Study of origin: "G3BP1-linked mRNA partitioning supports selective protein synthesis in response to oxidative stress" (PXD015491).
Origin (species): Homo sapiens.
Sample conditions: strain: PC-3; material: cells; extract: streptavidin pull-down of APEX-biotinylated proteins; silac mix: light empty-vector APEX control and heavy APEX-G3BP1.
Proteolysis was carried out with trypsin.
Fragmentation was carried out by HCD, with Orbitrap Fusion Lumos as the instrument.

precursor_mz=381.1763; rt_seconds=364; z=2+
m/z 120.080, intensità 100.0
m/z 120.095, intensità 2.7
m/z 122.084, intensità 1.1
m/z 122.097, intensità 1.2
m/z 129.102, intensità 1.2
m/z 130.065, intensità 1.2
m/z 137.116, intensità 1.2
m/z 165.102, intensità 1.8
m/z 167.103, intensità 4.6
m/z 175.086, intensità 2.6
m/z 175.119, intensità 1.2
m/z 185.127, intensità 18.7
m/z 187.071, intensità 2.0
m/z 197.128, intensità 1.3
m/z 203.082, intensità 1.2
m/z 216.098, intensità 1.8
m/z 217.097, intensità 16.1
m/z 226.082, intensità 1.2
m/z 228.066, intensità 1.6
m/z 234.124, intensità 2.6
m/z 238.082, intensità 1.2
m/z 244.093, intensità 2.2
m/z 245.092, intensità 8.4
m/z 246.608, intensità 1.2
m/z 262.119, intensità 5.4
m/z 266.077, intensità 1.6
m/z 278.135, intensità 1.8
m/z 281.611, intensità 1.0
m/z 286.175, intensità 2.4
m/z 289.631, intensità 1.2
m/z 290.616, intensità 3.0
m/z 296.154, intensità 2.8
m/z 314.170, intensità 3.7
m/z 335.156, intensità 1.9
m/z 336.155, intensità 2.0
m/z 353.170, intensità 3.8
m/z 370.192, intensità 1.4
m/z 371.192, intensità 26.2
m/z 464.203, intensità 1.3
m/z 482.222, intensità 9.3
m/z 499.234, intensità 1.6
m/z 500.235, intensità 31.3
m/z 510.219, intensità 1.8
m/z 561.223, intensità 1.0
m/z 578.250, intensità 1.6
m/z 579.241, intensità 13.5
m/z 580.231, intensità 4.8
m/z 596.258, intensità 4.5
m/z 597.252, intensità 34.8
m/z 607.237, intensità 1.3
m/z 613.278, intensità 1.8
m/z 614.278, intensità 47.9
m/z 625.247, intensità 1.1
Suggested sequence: GADFGER[Label:13C(6)15N(4)]
Confidence: 90%
Mods: a heavy SILAC label on R7
Theoretical neutral mass: 760.3379 Da
Source protein: Homeobox protein Hox-C11 (HOXC11, O43248)
Position in protein: 19-25
Protein's organism: Homo sapiens
Matched peaks: 120.080 (imm. F), 185.127 (y1), 216.098 (a3), 226.082 (b3-H2O), 244.093 (b3), 296.154 (y2-H2O), 314.170 (y2), 371.192 (y3)